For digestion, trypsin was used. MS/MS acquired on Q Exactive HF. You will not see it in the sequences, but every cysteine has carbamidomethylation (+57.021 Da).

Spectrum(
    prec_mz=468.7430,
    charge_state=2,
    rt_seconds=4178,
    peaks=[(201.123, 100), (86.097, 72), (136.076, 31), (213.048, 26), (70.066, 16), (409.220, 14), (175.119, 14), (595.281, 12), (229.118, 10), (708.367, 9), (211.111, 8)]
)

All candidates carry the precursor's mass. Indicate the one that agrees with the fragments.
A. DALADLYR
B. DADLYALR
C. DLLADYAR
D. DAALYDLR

C
Totals of matched b and y ions: 1 for A, 1 for B, 5 for C and 1 for D.

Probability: 0.99
Matched peaks: immonium L/I 86.097, immonium Y 136.076, y1 175.119, a2 201.123, b2-H2O 211.111, b2 229.118, y3 409.220, y5 595.281, y6 708.367